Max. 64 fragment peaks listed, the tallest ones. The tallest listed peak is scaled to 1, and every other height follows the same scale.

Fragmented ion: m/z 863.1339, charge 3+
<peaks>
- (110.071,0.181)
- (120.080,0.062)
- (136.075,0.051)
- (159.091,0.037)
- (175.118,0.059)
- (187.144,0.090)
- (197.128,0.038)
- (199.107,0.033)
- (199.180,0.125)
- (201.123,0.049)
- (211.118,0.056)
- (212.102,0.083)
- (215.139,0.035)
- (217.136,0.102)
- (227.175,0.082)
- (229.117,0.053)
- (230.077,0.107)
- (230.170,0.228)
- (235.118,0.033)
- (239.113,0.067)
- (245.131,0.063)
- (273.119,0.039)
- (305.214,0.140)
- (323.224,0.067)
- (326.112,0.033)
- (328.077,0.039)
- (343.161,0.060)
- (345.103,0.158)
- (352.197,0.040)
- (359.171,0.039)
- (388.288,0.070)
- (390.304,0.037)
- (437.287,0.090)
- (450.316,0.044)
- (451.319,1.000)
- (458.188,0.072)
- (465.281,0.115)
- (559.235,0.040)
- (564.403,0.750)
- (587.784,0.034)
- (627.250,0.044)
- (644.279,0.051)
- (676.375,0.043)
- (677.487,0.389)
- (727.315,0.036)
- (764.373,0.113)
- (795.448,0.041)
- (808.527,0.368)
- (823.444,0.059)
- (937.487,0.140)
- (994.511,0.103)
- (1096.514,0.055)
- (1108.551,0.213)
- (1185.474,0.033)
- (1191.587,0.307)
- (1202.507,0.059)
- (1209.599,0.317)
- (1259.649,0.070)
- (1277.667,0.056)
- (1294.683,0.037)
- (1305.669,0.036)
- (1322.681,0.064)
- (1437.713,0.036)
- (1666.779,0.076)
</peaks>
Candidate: IITHPNFNGNTLDNDIMLIK(tmtpro)
Estimated confidence: confident
Mass error: -0.1 ppm
Intensity explained: 82%
Cleavages seen: 15 of 19
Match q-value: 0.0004
Protein: Trypsin (P00761)
Taxon: Sus scrofa
Annotation: 110.07 -> immonium H; 120.08 -> immonium F; 187.14 -> internal-IT-CO; 197.13 -> internal-IT-H2O; 199.18 -> a2; 201.12 -> internal-LD-CO; 211.12 -> internal-TH-CO; 212.10 -> internal-PN; 215.14 -> internal-IT; 217.14 -> internal-IM-CO; 227.18 -> b2; 229.12 -> internal-LD; 230.08 -> internal-DN; 235.12 -> internal-HP; 239.11 -> internal-TH; 245.13 -> internal-IM; 273.12 -> internal-GNT; 305.21 -> cleaved tag; 343.16 -> internal-LDN; 345.10 -> internal-DND; 352.20 -> internal-ITH; 359.17 -> internal-PNF; 437.29 -> a4; 451.32 -> y1; 458.19 -> internal-LDND; 465.28 -> b4; 564.40 -> y2; 644.28 -> internal-PNFNGN; 676.38 -> b6; 677.49 -> y3; 795.45 -> a7; 808.53 -> y4; 823.44 -> b7; 937.49 -> b8; 994.51 -> b9; 1108.55 -> b10; 1191.59 -> b11-H2O; 1209.60 -> b11; 1294.68 -> a12; 1322.68 -> b12; 1437.71 -> b13; 1666.78 -> b15

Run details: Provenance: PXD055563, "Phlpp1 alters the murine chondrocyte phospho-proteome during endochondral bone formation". Taxonomy: Mus musculus. Recorded for this sample: material: chondrocytes; extract: total protein (unenriched); fraction: 05. For digestion, trypsin was used. Measured on Orbitrap Fusion Lumos.